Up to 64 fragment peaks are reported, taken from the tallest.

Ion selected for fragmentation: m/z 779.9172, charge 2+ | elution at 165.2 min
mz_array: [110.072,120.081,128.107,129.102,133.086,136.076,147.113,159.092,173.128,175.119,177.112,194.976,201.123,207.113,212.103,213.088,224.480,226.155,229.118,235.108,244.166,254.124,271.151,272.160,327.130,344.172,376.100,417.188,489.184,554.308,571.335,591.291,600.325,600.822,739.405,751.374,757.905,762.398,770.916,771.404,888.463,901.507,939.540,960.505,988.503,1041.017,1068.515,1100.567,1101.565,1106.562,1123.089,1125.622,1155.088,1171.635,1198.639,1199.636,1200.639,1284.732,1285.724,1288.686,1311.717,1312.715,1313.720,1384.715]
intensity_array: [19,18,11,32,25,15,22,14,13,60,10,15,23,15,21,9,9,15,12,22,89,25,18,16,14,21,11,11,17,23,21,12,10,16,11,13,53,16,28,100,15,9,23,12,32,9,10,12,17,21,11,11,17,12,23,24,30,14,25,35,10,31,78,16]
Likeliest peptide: NRYWGTPIPIWR
Chance of being right: 99%
PTMs: none
Molecular formula: C75H107N21O16
Calculated mass: 1557.8205 Da
Error: -0.4 ppm
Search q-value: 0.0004
Neutral mass: 1557.820 Da
Order not shown by the fragments: N1-R2, G5-I8, P9-I10
Peak assignments:
ion	m/z
y1	175.119
y4	571.335
y8	939.540
y9	1125.622
y10	1288.686
b2	271.151
b8	988.503
b10	1198.639
b11	1384.715
y2-NH3	344.172
y4-NH3	554.308
b2-NH3	254.124
b3-NH3	417.188
a8	960.505
precursor-H2O^2	770.916
precursor-NH3^2	771.404
Y immonium	136.076
W immonium	159.092
b10+i	1199.636
b10+2i	1200.639

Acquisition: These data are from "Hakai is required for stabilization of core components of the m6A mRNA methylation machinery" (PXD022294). Source organism: Drosophila melanogaster. Recorded for this sample: strain: S2R+; material: cells; genotype: control knockdown (lacZ dsRNA). Protein cleavage by trypsin. The mass spectrometer used was Q Exactive Plus, with HCD as the fragmentation method.